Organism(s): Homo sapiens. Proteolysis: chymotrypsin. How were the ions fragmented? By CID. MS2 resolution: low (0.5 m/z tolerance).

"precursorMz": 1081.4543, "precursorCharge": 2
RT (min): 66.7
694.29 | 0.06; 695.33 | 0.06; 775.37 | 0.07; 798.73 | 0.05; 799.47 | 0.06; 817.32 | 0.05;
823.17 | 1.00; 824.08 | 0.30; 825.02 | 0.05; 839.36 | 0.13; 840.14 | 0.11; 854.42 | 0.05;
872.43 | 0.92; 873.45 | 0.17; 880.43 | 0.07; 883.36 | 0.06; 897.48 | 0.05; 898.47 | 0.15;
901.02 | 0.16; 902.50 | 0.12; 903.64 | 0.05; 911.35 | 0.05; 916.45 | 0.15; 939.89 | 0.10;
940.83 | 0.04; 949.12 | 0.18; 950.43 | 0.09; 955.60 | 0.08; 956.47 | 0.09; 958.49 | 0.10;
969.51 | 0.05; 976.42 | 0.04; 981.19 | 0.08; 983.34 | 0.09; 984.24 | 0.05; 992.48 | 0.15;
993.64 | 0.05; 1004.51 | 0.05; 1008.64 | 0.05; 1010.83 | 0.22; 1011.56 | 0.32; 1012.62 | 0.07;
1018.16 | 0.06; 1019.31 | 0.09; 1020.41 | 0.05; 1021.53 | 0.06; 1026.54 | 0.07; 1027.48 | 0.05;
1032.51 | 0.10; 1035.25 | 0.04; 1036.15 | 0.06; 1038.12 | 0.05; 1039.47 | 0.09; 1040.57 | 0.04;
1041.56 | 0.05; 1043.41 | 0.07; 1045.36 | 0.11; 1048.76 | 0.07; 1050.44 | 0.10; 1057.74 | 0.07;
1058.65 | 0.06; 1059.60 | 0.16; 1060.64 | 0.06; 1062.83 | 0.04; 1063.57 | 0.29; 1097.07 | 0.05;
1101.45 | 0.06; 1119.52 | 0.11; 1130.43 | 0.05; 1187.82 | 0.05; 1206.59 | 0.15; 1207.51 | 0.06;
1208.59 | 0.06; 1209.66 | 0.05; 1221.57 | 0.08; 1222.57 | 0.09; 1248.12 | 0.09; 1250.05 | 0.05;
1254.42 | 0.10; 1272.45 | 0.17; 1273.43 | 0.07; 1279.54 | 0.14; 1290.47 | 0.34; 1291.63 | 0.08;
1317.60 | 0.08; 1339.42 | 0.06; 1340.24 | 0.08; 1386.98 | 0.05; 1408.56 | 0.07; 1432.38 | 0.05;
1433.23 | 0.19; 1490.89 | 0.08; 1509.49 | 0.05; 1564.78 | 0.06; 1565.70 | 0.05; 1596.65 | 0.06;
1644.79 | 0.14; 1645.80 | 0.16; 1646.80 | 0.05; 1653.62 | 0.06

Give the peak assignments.
775.37 -> y8, 872.43 -> y9, 1032.51 -> y10, 1119.52 -> y11, 1279.54 -> y12, 1408.56 -> y13, 1596.65 -> y15, 1653.62 -> y16, 901.02 -> y17^2+, 958.49 -> y18^2+, 883.36 -> b8, 1043.41 -> b9, 1130.43 -> b10, 1290.47 -> b11, 949.12 -> b18^2+, 992.48 -> b19^2+, 854.42 -> y9-H2O, 1101.45 -> y11-H2O, 1272.45 -> b11-H2O, 873.45 -> y9 M+1, 1273.43 -> b11-H2O M+1, 1291.63 -> b11 M+1

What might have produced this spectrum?
FVDFGSTEC(+57.02)SC(+57.02)PPGGGKISC(+57.02)
ID confidence: very strong
Other contenders: none in contention

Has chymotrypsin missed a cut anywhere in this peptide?
Yes, 2: after F1 and F4.